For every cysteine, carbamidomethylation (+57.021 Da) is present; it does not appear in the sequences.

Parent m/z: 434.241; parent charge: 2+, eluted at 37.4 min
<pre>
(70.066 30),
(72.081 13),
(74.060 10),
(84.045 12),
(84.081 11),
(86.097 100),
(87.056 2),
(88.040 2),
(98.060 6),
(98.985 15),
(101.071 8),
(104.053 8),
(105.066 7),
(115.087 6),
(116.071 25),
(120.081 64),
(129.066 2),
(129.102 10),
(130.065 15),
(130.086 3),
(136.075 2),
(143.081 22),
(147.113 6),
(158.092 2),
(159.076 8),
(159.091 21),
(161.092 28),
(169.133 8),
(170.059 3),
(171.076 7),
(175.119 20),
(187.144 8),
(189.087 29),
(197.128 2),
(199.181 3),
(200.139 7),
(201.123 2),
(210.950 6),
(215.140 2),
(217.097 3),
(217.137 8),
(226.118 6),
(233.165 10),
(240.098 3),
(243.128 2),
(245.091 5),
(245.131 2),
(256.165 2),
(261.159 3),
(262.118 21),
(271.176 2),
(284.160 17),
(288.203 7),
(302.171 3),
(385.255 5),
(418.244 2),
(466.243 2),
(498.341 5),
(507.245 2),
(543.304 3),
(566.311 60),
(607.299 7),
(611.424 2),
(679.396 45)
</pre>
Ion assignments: 175.119 -> y1 +R, 288.203 -> y2 +L, 566.311 -> y4 +MF, 679.396 -> y5 +L, 189.087 -> b2 +ST, 302.171 -> b3 +L, 158.092 -> y1-17, 271.176 -> y2-17, 418.244 -> y3-17, 171.076 -> b2-18, 284.160 -> b3-18, 161.092 -> a2, 187.144 -> internal-TL-28, 197.128 -> internal-TL-18, 215.140 -> internal-TL, 217.137 -> internal-LM-28, 233.165 -> internal-FL-28, 245.131 -> internal-LM, 261.159 -> internal-FL, 74.060 -> T immonium, 86.097 -> L/I immonium, 104.053 -> M immonium, 120.081 -> F immonium
Sequence: STLMFLR - leaning, 75%
Observed mass: 866.467 Da

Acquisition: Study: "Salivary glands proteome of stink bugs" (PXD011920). Sample conditions: material: salivary glands (mature females); extract: soluble protein, trypsin digest. The proteins underwent trypsin digestion. Acquisition was done on Q Exactive Plus.